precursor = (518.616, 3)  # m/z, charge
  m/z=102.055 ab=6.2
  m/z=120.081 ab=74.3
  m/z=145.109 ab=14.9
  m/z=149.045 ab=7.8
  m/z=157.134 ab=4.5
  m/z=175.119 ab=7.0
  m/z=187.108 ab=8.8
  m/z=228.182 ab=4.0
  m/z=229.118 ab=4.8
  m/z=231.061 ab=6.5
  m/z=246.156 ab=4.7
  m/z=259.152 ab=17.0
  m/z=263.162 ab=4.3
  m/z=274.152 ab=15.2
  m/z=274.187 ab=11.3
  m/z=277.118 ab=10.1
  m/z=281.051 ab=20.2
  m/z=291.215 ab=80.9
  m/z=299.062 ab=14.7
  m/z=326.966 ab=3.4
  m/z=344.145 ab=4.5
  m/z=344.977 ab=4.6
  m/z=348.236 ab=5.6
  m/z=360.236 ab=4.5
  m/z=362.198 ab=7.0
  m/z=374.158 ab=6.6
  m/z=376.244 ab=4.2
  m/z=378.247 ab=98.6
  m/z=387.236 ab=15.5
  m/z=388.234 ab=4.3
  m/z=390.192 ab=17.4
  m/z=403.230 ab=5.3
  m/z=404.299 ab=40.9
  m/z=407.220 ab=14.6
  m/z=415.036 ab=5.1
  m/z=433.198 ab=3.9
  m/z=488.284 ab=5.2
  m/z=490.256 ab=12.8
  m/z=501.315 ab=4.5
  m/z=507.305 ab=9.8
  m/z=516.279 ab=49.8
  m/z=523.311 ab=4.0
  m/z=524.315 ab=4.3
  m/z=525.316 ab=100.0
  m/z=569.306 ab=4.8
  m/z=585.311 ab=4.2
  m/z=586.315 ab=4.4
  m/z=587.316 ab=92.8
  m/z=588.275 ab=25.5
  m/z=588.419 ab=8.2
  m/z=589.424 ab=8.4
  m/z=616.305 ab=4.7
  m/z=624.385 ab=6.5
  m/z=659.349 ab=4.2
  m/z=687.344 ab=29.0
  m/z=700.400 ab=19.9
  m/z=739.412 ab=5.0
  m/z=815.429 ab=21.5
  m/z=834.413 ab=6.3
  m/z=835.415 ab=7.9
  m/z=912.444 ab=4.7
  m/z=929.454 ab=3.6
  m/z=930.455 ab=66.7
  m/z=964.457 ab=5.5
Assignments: 291.22 (y1+ +K[+144.1021]), 378.25 (y2+ +S), 525.32 (y3+ +F), 263.16 (y3++), 624.39 (y4+ +V), 739.41 (y5+ +D), 274.15 (b1+ +[+144.1021]-E), 387.24 (b2+ +L), 516.28 (b3+ +E), 587.32 (b4+ +A), 700.40 (b5+ +L), 815.43 (b6+ +D), 930.46 (b7+ +D), 274.19 (y1-NH3+), 360.24 (y2-H2O+), 507.31 (y3-H2O+), 569.31 (b4-H2O+), 912.44 (b7-H2O+), 246.16 (a1+), 488.28 (a3+), 229.12 (internal LD), 231.06 (internal DD), 344.15 (internal LDD), 102.06 (immonium E), 120.08 (immonium F), 145.11 (whole tag)
Putative peptide: [+144.1021]-ELEALDDVFSK[+144.1021] (prob. 99%)
Mods: an iTRAQ 4-plex tag on the N-terminus and an iTRAQ 4-plex tag on K11
Molecular formula: C64[13C]6H112N14[15N]2O23
Calculated mass: 1552.8228 Da
Explained intensity: 67%
Bond coverage: 10 of 10
Protein match: Neudesin (Nenf, Q9CQ45)
Position in protein: 120-130
Taxon: Mus musculus
Residues the ladder does not order: none

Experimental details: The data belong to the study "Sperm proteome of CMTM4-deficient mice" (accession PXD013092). Biological source: Mus musculus. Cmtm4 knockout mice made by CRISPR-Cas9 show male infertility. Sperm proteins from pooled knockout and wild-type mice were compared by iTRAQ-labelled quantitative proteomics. The sample: material: sperm; itraq mix: Cmtm4 knockout and wild type. Proteolytic enzyme: trypsin. Run on Q Exactive.